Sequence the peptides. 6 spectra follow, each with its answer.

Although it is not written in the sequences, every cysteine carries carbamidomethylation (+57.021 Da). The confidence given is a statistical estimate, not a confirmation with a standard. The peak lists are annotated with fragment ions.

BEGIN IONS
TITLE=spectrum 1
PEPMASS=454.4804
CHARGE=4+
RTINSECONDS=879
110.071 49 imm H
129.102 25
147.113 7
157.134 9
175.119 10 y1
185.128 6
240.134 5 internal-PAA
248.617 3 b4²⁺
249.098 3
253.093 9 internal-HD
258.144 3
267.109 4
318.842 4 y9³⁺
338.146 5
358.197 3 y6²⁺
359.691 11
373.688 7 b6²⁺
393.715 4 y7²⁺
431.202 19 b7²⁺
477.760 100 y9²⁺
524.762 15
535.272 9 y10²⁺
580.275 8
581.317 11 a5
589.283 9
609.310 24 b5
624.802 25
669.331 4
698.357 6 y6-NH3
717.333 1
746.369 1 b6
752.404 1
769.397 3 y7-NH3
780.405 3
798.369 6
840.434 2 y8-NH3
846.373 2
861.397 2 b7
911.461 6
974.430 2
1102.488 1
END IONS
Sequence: RHDSLHDPAAPSRAER (confidence 90%)
PTMs: none
Theoretical neutral mass: 1813.8932 Da
Backbone bonds with an ion: 7 of 15

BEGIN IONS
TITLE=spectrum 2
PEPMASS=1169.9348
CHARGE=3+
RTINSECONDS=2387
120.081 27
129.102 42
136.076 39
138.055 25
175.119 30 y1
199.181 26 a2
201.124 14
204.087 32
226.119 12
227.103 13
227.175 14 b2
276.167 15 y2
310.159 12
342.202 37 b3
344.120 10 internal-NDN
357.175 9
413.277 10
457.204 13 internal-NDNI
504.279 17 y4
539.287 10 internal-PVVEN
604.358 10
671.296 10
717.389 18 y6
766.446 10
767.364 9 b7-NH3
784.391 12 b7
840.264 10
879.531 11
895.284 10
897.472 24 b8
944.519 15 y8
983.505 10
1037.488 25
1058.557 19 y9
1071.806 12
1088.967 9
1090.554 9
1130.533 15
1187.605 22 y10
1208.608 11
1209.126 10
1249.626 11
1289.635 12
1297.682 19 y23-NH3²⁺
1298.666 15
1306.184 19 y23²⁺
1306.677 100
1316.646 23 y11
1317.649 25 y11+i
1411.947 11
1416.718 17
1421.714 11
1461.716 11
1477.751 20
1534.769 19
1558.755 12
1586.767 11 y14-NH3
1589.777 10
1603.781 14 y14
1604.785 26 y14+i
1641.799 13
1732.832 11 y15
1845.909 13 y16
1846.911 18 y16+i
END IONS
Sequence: ILDVNDNIPVVENKVLEGMVEENQVNVEVTR (confidence 99%)
PTMs: none
Theoretical neutral mass: 3506.7927 Da
Backbone bonds with an ion: 15 of 30

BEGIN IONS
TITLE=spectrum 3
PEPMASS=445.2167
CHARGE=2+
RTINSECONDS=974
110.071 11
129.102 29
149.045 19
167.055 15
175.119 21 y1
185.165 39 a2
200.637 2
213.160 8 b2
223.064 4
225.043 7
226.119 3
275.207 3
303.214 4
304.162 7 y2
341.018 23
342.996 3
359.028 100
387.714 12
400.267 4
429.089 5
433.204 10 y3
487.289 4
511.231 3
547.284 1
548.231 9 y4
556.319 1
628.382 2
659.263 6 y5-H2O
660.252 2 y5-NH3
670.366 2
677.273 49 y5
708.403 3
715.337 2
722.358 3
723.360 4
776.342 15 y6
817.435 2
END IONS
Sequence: LVEDEER (confidence 99%)
PTMs: none
Theoretical neutral mass: 888.4189 Da
Backbone bonds with an ion: 6 of 6

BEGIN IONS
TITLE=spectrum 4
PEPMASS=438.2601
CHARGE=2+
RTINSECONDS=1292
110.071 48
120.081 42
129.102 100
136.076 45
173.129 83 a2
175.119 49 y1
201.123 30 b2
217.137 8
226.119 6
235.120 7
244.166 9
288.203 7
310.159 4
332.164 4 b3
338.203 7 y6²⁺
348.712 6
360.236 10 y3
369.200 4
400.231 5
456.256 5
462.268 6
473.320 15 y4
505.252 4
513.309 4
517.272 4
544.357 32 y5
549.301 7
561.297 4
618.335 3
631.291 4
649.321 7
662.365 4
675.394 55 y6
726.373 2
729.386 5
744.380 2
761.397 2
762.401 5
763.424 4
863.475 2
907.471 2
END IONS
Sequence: SLMAIGKR (confidence 99%)
PTMs: none
Theoretical neutral mass: 874.5059 Da
Backbone bonds with an ion: 5 of 7

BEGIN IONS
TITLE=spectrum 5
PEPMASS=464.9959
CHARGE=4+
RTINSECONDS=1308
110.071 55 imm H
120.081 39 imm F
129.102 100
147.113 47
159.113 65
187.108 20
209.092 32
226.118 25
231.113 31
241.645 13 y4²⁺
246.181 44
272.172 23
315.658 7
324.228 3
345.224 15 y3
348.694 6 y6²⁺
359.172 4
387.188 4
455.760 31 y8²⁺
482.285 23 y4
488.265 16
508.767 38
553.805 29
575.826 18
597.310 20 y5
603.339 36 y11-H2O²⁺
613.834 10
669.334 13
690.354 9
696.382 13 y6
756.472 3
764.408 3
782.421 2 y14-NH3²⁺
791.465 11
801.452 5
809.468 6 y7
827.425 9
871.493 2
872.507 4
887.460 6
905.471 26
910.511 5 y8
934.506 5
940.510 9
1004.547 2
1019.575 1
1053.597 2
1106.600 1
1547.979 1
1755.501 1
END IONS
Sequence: EFTQQNKATLVDHGIR (confidence 90%)
PTMs: none
Theoretical neutral mass: 1855.9541 Da
Backbone bonds with an ion: 6 of 15

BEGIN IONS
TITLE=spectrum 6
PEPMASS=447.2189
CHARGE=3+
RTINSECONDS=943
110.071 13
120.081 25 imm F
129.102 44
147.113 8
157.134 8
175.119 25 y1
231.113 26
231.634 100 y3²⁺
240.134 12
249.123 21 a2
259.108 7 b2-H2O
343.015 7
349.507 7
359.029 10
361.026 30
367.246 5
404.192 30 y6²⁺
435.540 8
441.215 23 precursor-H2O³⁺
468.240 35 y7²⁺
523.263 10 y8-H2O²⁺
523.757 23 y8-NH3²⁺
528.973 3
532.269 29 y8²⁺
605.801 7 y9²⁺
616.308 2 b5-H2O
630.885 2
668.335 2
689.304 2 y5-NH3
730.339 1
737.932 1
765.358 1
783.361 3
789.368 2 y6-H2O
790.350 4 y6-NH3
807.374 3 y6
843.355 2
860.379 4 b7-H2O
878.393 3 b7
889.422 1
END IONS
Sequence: EFQKTEDMRR (confidence 99%)
PTMs: none
Theoretical neutral mass: 1338.6350 Da
Backbone bonds with an ion: 6 of 9

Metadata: Origin (species): Homo sapiens. Cleavage enzyme: trypsin. How were the ions fragmented? By HCD.